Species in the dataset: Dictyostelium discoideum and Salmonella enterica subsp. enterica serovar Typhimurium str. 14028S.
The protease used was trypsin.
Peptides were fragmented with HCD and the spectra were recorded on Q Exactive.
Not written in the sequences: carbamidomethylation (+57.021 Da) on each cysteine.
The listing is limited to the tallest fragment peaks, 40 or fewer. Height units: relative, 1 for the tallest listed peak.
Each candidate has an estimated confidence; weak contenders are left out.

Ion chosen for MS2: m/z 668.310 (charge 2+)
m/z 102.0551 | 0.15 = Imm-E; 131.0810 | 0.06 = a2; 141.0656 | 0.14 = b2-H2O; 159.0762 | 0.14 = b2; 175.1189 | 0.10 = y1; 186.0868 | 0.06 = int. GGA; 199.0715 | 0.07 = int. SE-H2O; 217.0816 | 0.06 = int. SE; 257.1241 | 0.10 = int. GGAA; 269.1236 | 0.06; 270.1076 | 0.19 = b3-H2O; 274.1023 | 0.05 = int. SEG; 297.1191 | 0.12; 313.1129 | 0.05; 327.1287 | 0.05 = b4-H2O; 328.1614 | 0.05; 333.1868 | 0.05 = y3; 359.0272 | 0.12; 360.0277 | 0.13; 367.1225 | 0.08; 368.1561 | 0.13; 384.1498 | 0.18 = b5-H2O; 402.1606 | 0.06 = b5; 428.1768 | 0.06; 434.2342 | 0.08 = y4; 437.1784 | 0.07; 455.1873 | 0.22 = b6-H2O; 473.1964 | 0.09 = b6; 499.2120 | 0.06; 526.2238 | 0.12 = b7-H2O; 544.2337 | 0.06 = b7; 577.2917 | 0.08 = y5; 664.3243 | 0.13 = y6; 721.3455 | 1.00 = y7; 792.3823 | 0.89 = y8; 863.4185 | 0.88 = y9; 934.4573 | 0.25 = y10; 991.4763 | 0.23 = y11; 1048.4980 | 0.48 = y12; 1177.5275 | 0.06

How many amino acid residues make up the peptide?
15 residues in total.

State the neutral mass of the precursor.
1334.605 Da; that is (m/z − 1.00728) times 2.

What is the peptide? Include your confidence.
* ASEGGAAAGSE[+14.0157]TSAR: 90%

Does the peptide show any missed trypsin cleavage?
It has none.

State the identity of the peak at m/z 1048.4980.
m/z 1048.4980: y12, the last 12 residues (GGAAAGSETSAR), charge 1+.

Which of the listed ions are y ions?
y1, y3, y4, y5, y6, y7, y8, y9, y10, y11 and y12.

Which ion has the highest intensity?
For m/z 721.3455, the assignment is y7: the last 7 residues (GSETSAR), charge 1+.